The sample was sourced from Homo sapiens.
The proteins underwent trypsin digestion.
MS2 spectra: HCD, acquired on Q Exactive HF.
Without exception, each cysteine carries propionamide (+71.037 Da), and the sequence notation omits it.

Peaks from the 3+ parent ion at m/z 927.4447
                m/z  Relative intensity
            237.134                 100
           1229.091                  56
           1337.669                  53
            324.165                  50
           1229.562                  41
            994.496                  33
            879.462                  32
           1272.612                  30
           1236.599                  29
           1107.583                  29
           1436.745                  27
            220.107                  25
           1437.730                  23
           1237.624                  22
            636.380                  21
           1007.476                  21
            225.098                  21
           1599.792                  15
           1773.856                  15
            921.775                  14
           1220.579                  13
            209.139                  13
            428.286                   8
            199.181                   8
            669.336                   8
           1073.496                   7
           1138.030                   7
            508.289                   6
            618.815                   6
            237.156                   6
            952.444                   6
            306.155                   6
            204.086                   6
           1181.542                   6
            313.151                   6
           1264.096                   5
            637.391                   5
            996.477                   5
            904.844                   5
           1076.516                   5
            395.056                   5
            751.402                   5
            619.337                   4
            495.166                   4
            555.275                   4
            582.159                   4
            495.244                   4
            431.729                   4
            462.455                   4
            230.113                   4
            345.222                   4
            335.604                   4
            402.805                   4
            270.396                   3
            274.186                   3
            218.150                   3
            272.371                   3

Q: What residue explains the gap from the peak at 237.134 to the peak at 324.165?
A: Gap 87.031: serine (S), residue mass 87.032.

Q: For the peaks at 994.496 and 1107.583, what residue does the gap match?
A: The interval measures 113.087 and matches leucine or isoleucine (L/I), residue mass 113.084.

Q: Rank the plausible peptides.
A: {"VHSPSGALEECYVTEIDQDKYAVR": "99%"}

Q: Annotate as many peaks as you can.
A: a2+ 209.14, internal HS 225.10, b2+ 237.13, y2+ 274.19, b3-H2O+ 306.16, internal PSGA 313.15, b3+ 324.17, y3+ 345.22, y7-NH3++ 431.73, b10-H2O++ 495.24, y4+ 508.29, internal PSGALE 555.28, y10++ 618.82, y5+ 636.38, y11++ 669.34, y6+ 751.40, y7+ 879.46, precursor-NH3+++ 921.78, y8+ 994.50, b10+ 1007.48, y9+ 1107.58, b11+ 1181.54, y21-NH3++ 1220.58, y21++ 1229.09, y10+ 1236.60, y22-NH3++ 1264.10, y22++ 1272.61, y11+ 1337.67, y12+ 1436.75, y13+ 1599.79, y14+ 1773.86